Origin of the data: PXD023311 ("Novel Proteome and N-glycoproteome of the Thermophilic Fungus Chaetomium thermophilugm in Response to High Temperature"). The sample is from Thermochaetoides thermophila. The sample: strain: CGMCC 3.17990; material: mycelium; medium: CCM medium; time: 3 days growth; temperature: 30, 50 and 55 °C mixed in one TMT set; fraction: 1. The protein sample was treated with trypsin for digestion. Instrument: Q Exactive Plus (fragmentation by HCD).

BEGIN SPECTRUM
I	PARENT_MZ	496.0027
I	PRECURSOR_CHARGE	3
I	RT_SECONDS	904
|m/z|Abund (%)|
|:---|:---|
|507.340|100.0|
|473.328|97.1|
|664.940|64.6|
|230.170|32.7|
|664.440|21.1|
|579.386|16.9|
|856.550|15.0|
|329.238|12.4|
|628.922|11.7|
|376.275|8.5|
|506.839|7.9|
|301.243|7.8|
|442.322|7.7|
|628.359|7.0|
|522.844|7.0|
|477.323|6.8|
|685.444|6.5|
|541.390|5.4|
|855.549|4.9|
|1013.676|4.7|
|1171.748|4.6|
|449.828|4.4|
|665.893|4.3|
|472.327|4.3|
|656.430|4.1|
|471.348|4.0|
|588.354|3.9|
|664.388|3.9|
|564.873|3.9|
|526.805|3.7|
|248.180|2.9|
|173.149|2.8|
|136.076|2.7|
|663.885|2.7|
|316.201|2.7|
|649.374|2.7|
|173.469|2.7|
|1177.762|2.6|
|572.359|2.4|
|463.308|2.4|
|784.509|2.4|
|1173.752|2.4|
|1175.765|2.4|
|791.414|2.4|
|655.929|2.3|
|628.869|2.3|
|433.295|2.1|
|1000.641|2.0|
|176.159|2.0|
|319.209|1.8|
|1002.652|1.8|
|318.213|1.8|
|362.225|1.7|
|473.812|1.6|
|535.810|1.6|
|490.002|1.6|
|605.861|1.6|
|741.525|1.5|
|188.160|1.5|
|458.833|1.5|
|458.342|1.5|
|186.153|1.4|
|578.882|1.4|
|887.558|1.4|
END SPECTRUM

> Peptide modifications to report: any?
Reportable modification: yes; a TMT 6/10/11-plex tag on the N-terminus, a TMT 6/10/11-plex tag on K4 and a TMT 6/10/11-plex tag on K7.

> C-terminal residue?
It is lysine (K).

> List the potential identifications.
(tmt)-VIVK(tmt)DPK(tmt) [0.99]

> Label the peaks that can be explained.
230.170: tag ion, 301.243: a1, 329.238: b1, 376.275: y1, 442.322: b2, 449.828: b4^2+, 473.328: y2, 490.002: p-H2O^3+, 507.340: b5^2+, 522.844: y5^2+, 541.390: b3, 572.359: internal VK(tmt)D, 579.386: y6^2+, 588.354: y3, 685.444: internal IVK(tmt)D, 1013.676: b5